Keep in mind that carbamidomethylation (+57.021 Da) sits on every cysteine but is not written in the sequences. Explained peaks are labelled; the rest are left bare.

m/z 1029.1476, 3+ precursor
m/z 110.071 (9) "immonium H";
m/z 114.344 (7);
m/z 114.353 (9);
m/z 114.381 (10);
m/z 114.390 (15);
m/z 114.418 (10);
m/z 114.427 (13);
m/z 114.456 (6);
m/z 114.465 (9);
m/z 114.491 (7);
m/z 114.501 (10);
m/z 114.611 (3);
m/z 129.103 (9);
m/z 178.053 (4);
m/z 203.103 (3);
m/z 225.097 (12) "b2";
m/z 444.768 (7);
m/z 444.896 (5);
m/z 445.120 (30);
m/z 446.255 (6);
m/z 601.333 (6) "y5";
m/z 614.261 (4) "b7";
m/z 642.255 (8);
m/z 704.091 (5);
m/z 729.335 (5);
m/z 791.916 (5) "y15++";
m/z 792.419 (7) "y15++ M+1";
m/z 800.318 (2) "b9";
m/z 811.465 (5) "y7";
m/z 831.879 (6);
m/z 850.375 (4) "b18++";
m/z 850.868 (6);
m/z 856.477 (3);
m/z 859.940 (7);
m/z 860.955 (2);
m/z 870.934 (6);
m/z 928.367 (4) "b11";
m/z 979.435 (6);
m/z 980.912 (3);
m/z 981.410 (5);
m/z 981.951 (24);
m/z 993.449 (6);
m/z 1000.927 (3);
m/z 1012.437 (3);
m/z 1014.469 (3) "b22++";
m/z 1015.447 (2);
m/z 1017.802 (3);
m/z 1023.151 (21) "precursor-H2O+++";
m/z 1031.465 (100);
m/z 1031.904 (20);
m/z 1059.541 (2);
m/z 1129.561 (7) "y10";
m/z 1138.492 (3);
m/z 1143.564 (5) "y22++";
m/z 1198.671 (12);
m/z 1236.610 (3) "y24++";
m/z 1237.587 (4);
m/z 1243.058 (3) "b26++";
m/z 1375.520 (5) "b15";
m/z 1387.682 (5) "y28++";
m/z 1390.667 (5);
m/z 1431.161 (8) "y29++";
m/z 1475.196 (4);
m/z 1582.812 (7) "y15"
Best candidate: HSSSSGAGEGASCAEKPVGSLACSPLPETVR (90%)
Mods: only the fixed ones
Chemical formula: C125H205N39O48S2
Monoisotopic mass: 3084.4241 Da
Mass error: -1.0 ppm
Explained intensity: 23%
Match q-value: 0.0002
Protein match: G protein-regulated inducer of neurite outgrowth 1 (Gprin1, A0A8I6AJM0)
Taxon: Rattus norvegicus

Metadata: The sample was prepared from Rattus norvegicus. Conditions of this sample: strain: Sprague-Dawley; material: primary hippocampal neurons; extract: streptavidin pull-down of biotinylated proteins. Proteins were cut into peptides with trypsin. Fragment ions were generated by HCD.